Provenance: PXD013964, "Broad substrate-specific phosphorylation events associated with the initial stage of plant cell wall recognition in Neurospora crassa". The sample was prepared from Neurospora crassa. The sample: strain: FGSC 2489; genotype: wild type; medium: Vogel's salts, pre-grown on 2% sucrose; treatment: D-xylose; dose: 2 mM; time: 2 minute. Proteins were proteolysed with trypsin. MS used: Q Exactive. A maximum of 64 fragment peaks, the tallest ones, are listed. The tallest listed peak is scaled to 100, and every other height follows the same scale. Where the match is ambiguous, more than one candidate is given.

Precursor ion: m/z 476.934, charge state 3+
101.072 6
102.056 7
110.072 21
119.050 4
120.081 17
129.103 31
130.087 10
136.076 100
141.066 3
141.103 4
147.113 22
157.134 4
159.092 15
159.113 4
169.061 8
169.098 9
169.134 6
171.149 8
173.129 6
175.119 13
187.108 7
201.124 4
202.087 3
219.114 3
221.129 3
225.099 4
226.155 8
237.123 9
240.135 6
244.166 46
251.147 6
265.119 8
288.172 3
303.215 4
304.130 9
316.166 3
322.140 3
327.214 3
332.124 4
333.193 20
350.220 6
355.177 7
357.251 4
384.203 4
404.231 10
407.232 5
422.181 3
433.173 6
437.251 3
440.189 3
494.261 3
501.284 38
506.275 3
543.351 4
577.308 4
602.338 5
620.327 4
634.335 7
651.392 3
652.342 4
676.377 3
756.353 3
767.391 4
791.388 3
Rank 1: VIHSSQYASVIPK
Estimated confidence: 99%
Backbone bonds with an ion: 7 of 12 | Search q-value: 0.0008 | From protein: L-ornithine N(5)-monooxygenase (NCU07117, V5IKK3) | Protein's organism: Neurospora crassa | Measured neutral mass: 1427.780 Da
Annotation:
imm Q 101.072
imm H 110.072
y1-H2O 129.103
y1-NH3 130.087
imm Y 136.076
y1 147.113
y2-H2O 226.155
y2 244.166
int. YAS-H2O 304.130
int. YAS 322.140
b3 350.220
y3 357.251
b4 437.251
int. HSSQ 440.189
b5-H2O 506.275
y5 543.351
b6-H2O 634.335
b6 652.342